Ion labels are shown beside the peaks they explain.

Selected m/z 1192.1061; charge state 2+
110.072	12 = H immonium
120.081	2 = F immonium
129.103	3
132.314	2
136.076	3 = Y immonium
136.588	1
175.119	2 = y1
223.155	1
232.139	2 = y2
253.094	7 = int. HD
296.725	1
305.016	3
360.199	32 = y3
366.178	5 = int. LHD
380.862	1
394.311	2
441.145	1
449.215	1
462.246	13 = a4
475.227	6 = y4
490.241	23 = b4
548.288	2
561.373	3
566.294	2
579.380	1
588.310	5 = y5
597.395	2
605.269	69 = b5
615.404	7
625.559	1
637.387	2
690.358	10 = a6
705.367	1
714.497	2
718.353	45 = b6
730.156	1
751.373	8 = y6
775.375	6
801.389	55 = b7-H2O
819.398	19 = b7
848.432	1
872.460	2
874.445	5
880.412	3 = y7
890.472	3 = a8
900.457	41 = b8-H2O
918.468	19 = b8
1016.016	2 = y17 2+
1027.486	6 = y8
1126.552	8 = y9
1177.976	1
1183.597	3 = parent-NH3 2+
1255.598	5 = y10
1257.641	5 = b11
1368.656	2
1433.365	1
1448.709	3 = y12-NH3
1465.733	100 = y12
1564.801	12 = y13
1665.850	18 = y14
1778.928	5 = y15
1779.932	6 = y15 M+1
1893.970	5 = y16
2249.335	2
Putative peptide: (pyro)-QQLHDITVPLEVFEYIDQGR
Confidence: 99%
Modifications: cyclisation to pyroglutamate on the N-terminus; Mass error: +5.1 ppm; Observed mass: 2382.198 Da

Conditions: Species of origin: Homo sapiens. The proteins had been digested by trypsin. Fragmented by HCD.